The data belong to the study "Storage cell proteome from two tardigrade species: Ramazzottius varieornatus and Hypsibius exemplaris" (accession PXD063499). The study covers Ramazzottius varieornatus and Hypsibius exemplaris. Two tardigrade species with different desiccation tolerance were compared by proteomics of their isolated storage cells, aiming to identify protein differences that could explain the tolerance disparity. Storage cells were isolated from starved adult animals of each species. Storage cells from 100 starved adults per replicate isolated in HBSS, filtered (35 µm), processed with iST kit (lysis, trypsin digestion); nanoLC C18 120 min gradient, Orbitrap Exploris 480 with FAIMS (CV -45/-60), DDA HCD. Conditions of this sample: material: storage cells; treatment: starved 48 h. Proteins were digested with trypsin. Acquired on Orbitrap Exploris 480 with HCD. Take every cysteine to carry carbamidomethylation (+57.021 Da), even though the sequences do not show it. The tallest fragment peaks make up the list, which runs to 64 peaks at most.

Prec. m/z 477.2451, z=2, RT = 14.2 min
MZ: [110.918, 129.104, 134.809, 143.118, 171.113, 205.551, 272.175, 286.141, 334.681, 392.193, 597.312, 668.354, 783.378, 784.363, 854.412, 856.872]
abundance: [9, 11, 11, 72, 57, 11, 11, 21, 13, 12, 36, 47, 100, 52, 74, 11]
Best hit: VADAQT(-18.01)NPR
Probability: 0.85
Elemental formula: C39H64N14O14; Intensity explained: 81%; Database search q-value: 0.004; Source protein: Glycine zipper domain-containing protein (RvY_10343-1, A0A1D1VCG1); Neutral mass: 952.476 Da; Order not fixed by the main ion series: Q5-N7, P8-R9
Fragment matches:
mz,ion
783.378,y7
854.412,y8
143.118,a2
171.113,b2
668.354,y6
597.312,y5
286.141,b3
334.681,y6²⁺
392.193,y7²⁺
272.175,y2